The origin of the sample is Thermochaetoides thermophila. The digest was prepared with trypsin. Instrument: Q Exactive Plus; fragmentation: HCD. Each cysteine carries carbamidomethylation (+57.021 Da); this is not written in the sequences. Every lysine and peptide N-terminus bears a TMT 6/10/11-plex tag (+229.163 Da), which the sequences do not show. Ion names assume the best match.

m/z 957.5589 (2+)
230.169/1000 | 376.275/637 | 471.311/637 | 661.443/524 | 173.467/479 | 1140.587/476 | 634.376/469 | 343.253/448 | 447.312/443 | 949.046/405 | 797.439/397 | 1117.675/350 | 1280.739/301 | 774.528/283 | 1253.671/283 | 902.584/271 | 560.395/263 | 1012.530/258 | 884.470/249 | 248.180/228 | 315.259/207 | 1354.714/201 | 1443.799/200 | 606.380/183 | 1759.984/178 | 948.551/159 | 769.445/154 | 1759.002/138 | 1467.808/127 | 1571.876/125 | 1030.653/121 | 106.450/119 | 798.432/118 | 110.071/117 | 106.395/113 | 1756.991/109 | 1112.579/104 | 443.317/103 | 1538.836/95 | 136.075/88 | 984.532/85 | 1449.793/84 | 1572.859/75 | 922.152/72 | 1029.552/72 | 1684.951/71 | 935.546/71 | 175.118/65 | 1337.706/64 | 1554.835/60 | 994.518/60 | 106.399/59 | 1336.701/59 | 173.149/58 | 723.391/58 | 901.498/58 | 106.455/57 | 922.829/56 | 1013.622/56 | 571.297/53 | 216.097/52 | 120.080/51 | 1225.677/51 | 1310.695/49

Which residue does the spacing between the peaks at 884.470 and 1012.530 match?
The two peaks differ by 128.060; this matches glutamine (Q), residue mass 128.059.

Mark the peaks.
[(376.275, "y1 +K"), (447.312, "y2 +A"), (560.395, "y3 +L"), (661.443, "y4 +T"), (774.528, "y5 +I"), (902.584, "y6 +Q"), (1030.653, "y7 +Q"), (1117.675, "y8 +S"), (1280.739, "y9 +Y"), (1443.799, "y10 +Y"), (343.253, "b1 +L"), (471.311, "b2 +Q"), (634.376, "b3 +Y"), (797.439, "b4 +Y"), (884.470, "b5 +S"), (1012.530, "b6 +Q"), (1140.587, "b7 +Q"), (1253.671, "b8 +I"), (1354.714, "b9 +T"), (1467.808, "b10 +L"), (1538.836, "b11 +A"), (1013.622, "y7-NH3"), (1554.835, "y11-NH3"), (994.518, "b6-H2O"), (1336.701, "b9-H2O"), (1449.793, "b10-H2O"), (315.259, "a1"), (443.317, "a2"), (606.380, "a3"), (769.445, "a4"), (984.532, "a6"), (1225.677, "a8"), (948.551, "precursor-H2O 2+"), (949.046, "precursor-NH3 2+"), (216.097, "int SQ"), (136.075, "immonium Y"), (230.169, "tag ion"), (1337.706, "b9-H2O isotope")]

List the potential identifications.
LQYYSQQITLAK, probability 99%

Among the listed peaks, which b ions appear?
b1, b2, b3, b4, b5, b6, b7, b8, b9, b10 and b11.

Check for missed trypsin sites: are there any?
Zero.

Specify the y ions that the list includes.
y1, y2, y3, y4, y5, y6, y7, y8, y9 and y10.

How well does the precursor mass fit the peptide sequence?
Theoretical m/z 957.5587; mass error +0.2 ppm.